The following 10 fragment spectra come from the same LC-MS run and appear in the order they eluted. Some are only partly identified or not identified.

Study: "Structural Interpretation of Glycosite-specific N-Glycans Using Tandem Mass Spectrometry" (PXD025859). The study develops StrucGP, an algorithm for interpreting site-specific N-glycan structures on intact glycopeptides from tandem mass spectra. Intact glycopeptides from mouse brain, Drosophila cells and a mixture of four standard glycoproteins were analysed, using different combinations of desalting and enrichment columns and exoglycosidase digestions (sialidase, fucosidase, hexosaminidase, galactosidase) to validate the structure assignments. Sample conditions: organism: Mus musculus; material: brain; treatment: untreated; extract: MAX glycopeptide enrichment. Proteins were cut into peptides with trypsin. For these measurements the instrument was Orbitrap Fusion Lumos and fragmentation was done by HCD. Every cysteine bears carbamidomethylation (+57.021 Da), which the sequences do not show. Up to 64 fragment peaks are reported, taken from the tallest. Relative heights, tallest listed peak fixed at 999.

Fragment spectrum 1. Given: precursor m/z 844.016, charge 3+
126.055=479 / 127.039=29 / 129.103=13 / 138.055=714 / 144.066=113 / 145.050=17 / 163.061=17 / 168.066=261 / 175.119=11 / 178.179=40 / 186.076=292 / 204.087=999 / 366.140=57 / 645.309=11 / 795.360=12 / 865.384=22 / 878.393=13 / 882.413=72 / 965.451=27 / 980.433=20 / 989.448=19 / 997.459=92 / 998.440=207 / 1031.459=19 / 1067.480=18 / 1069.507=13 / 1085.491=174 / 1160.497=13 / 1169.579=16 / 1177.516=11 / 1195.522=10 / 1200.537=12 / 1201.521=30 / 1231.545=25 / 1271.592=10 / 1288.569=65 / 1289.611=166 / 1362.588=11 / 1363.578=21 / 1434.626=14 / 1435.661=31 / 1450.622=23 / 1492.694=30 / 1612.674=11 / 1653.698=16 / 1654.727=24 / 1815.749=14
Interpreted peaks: no assignments
Call: none found

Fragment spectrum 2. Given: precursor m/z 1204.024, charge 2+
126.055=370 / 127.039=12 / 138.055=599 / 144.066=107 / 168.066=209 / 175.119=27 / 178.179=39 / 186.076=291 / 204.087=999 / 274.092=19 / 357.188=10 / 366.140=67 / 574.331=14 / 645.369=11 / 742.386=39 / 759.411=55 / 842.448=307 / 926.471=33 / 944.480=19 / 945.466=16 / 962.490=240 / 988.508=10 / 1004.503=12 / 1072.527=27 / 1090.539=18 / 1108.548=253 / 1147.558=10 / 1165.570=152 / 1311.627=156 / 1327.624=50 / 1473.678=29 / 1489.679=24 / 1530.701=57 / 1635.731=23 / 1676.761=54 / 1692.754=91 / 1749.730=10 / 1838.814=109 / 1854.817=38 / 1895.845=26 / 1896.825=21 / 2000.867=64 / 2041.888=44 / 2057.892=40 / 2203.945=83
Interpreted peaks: 138.055 (HexNAc fragment oxonium); 144.066 (HexNAc fragment oxonium); 168.066 (HexNAc-2H2O oxonium); 175.119 (y1); 186.076 (HexNAc-H2O oxonium); 204.087 (HexNAc oxonium); 357.188 (y3-NH3); 366.140 (HexHexNAc oxonium); 574.331 (y5); 645.369 (y6); 759.411 (Y0); 962.490 (Y1); 1108.548 (Y1+Fuc); 1165.570 (Y2); 1311.627 (Y2+Fuc); 1327.624 (Y3); 1489.679 (Y4)
Call: NASLQAR plus an N-glycan near 1648 Da; its composition is open (0.90)

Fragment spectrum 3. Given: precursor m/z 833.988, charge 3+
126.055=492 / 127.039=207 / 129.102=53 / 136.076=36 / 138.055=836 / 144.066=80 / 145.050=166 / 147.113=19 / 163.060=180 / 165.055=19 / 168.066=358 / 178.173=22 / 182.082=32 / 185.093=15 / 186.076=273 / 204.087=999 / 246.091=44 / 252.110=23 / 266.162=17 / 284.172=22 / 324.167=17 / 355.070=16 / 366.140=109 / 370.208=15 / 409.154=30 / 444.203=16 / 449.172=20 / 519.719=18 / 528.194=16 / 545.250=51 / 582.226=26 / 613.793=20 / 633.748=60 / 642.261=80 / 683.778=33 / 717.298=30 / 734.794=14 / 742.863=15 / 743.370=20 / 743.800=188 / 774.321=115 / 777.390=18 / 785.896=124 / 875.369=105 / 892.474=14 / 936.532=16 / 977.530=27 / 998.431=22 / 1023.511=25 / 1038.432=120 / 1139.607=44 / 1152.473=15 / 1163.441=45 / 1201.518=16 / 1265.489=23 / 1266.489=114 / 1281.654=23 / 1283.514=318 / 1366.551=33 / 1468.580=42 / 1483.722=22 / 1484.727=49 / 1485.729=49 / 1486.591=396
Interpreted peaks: 129.102 (y1-H2O); 136.076 (imm(Y)); 138.055 (HexNAc fragment oxonium); 144.066 (HexNAc fragment oxonium); 147.113 (y1); 168.066 (HexNAc-2H2O oxonium); 186.076 (HexNAc-H2O oxonium); 204.087 (HexNAc oxonium); 246.091 (b2); 266.162 (y2-H2O); 284.172 (y2); 366.140 (HexHexNAc oxonium); 409.154 (b3); 444.203 (y3); 519.719 (y9²⁺); 528.194 (Hex2HexNAc oxonium); 545.250 (y4); 642.261 (y5-H2O); 717.298 (y6); 743.800 (Y1²⁺); 774.321 (y7); 875.369 (y8); 1038.432 (y9); 1152.473 (y10); 1283.514 (Y0); 1486.591 (Y1)
Call: MN[+1216.4229]YTGGDTCHK (0.90)
Calculated monoisotopic mass: 2498.9299 Da
Intensity explained: 67%

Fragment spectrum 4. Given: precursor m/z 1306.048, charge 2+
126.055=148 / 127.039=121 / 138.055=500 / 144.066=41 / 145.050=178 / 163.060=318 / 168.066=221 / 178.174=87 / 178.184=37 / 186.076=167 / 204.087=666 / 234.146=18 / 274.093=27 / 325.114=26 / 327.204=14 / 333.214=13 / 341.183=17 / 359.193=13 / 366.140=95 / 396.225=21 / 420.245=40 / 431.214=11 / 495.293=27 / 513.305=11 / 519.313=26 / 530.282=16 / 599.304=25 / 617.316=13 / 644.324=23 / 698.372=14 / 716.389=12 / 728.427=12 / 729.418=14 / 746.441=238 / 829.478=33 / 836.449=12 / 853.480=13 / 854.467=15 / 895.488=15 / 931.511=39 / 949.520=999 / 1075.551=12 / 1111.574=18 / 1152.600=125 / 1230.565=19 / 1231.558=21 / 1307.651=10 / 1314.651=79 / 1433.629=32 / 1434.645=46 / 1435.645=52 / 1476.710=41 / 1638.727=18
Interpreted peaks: 138.055 (HexNAc fragment oxonium); 144.066 (HexNAc fragment oxonium); 168.066 (HexNAc-2H2O oxonium); 186.076 (HexNAc-H2O oxonium); 204.087 (HexNAc oxonium); 234.146 (y2); 327.204 (b3); 333.214 (y3); 366.140 (HexHexNAc oxonium); 396.225 (b4-H2O); 420.245 (y4); 495.293 (b5-H2O); 513.305 (b5); 519.313 (y5); 746.441 (Y0); 949.520 (Y1); 1152.600 (Y2); 1314.651 (Y3); 1476.710 (Y4)
Call: IN[+1864.6342]VSVSK (0.90)
Calculated monoisotopic mass: 2610.0676 Da
Intensity explained: 69%

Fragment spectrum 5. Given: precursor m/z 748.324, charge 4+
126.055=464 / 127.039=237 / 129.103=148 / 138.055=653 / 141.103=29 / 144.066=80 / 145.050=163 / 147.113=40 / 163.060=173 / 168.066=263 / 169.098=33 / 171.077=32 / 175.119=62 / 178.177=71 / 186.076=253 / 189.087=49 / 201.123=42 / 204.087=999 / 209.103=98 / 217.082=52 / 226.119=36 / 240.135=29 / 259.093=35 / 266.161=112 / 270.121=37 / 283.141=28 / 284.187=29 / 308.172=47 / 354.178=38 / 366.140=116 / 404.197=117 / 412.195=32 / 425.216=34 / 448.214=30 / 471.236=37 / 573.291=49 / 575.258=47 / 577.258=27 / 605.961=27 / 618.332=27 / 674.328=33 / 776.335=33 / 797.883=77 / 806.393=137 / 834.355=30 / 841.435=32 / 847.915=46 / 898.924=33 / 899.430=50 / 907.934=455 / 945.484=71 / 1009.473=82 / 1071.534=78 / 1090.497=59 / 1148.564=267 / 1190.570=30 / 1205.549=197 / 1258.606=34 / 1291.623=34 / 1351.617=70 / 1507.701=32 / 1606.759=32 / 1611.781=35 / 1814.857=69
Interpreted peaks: 138.055 (HexNAc fragment oxonium); 144.066 (HexNAc fragment oxonium); 168.066 (HexNAc-2H2O oxonium); 175.119 (y1); 186.076 (HexNAc-H2O oxonium); 204.087 (HexNAc oxonium); 209.103 (b2); 308.172 (b3); 366.140 (HexHexNAc oxonium); 471.236 (b4); 806.393 (Y0²⁺); 841.435 (y7); 907.934 (Y1²⁺); 1009.473 (Y2²⁺); 1090.497 (Y3²⁺); 1611.781 (Y0); 1814.857 (Y1)
Call: HAVYWN[+1378.4757]SSNQHLR (0.90)
Calculated monoisotopic mass: 2989.2459 Da
Intensity explained: 50%

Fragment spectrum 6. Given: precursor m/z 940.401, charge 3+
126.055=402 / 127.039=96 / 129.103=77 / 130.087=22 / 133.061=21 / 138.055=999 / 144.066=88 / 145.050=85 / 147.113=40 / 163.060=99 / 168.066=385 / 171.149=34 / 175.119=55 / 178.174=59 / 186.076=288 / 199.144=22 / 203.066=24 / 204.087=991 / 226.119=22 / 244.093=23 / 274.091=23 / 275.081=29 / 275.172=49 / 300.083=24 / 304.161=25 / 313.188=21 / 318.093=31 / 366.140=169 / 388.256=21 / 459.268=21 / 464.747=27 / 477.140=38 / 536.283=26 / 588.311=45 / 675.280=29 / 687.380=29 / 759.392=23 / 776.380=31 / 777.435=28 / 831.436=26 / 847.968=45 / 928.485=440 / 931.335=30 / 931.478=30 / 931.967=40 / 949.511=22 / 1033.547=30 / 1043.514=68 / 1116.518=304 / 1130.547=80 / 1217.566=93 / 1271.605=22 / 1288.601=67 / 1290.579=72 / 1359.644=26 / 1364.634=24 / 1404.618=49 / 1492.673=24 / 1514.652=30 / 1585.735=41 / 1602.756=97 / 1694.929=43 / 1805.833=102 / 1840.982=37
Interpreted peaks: 138.055 (HexNAc fragment oxonium); 144.066 (HexNAc fragment oxonium); 168.066 (HexNAc-2H2O oxonium); 171.149 (a2); 175.119 (y1); 186.076 (HexNAc-H2O oxonium); 199.144 (b2); 203.066 (internal SD); 204.087 (HexNAc oxonium); 244.093 (internal EN); 275.081 (internal NC); 313.188 (b3); 366.140 (HexHexNAc oxonium); 459.268 (y4); 464.747 (y9²⁺); 477.140 (internal NCSD); 588.311 (y5); 675.280 (b6); 687.380 (y6); 831.436 (y8); 928.485 (y9); 1043.514 (y10); 1130.547 (y11); 1290.579 (y12); 1404.618 (y13); 1602.756 (Y0); 1805.833 (Y1)
Call: VVN[+1216.4229]CSDPGSVENAVR (0.90)
Calculated monoisotopic mass: 2818.1696 Da
Intensity explained: 67%

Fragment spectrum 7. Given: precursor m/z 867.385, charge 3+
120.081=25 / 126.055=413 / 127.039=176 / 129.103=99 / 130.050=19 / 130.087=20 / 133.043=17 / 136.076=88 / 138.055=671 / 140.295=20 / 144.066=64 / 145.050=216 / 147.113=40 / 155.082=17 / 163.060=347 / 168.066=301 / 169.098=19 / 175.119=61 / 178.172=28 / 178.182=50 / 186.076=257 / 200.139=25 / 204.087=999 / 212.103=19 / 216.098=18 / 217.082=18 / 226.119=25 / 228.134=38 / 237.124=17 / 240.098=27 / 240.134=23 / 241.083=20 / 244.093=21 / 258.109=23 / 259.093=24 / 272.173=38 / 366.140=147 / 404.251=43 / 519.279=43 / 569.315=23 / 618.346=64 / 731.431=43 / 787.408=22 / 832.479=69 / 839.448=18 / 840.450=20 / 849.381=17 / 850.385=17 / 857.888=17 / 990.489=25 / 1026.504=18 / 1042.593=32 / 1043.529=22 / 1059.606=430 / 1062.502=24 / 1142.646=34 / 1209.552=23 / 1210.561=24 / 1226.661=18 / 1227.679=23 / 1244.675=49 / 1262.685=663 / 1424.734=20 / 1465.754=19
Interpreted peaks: 129.103 (y1-H2O); 130.087 (y1-NH3); 138.055 (HexNAc fragment oxonium); 144.066 (HexNAc fragment oxonium); 147.113 (y1); 168.066 (HexNAc-2H2O oxonium); 186.076 (HexNAc-H2O oxonium); 200.139 (a2); 204.087 (HexNAc oxonium); 228.134 (b2); 366.140 (HexHexNAc oxonium); 404.251 (y4); 519.279 (y5); 618.346 (y6); 731.431 (y7); 832.479 (y8); 1059.606 (Y0); 1262.685 (Y1); 1465.754 (Y2)
Call: N[+1540.5285]LTIVDSGLK (0.90)
Calculated monoisotopic mass: 2599.1257 Da
Intensity explained: 65%

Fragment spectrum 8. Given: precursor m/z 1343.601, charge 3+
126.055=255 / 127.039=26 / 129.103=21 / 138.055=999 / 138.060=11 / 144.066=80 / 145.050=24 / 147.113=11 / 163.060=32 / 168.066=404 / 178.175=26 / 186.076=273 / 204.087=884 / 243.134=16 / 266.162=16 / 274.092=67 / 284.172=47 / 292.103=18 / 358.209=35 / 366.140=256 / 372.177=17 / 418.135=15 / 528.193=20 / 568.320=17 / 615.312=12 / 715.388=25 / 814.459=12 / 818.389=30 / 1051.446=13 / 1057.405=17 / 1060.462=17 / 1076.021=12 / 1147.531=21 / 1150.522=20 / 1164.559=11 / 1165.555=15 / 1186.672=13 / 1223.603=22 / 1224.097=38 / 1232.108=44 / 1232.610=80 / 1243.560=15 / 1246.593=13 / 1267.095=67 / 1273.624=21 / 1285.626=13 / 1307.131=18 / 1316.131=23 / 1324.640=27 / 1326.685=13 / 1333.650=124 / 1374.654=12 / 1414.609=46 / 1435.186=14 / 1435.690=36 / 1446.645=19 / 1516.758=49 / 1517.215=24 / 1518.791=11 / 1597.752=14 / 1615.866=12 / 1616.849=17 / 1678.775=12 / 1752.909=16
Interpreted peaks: 129.103 (y1-H2O); 138.055 (HexNAc fragment oxonium); 144.066 (HexNAc fragment oxonium); 147.113 (y1); 168.066 (HexNAc-2H2O oxonium); 186.076 (HexNAc-H2O oxonium); 204.087 (HexNAc oxonium); 266.162 (y2-H2O); 284.172 (y2); 366.140 (HexHexNAc oxonium); 528.193 (Hex2HexNAc oxonium); 568.320 (y5); 715.388 (y6); 814.459 (y7); 1186.672 (y11); 1232.108 (Y0²⁺); 1232.610 (Y0²⁺ iso1); 1333.650 (Y1²⁺); 1435.186 (Y2²⁺); 1435.690 (Y2²⁺ iso1); 1752.909 (y16)
Call: FQNSSFHVNSETGTLVFNAVHK, glycosylated (about 1566 Da of glycan, composition uncertain) (0.90)

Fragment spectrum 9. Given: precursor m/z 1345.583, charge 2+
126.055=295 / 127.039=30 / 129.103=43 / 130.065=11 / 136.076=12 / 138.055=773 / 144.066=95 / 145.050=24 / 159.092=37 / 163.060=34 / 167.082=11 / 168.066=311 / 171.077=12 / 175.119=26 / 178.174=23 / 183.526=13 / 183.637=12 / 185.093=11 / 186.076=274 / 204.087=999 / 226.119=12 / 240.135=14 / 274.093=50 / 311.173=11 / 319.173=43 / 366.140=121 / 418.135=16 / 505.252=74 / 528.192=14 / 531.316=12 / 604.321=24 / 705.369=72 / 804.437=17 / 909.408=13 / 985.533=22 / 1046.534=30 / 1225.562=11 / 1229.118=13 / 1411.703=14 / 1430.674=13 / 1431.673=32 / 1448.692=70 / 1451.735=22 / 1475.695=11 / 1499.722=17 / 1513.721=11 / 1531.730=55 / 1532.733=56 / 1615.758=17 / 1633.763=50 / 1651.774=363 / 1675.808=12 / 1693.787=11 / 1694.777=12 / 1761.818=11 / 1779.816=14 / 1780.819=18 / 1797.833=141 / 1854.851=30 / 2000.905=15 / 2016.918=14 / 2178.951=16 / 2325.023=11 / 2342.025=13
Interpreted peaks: 138.055 (HexNAc fragment oxonium); 144.066 (HexNAc fragment oxonium); 159.092 (imm(W)); 168.066 (HexNAc-2H2O oxonium); 175.119 (y1); 186.076 (HexNAc-H2O oxonium); 204.087 (HexNAc oxonium); 319.173 (y3); 366.140 (HexHexNAc oxonium); 505.252 (y4); 528.192 (Hex2HexNAc oxonium); 604.321 (y5); 705.369 (y6); 804.437 (y7); 1448.692 (Y0); 1651.774 (Y1); 1797.833 (Y1+Fuc); 1854.851 (Y2); 2000.905 (Y2+Fuc); 2016.918 (Y3); 2178.951 (Y4)
Call: ETWNNVTVWGSR with an N-glycan of about 1241 Da, composition not settled (0.90)

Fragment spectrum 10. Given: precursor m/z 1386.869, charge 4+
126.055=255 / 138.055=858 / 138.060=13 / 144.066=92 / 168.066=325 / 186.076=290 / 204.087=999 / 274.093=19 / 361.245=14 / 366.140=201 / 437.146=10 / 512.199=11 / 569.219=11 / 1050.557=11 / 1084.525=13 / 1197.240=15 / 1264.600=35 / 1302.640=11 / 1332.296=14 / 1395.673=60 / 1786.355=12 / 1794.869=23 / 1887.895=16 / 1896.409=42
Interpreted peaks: no assignments
Call: unassigned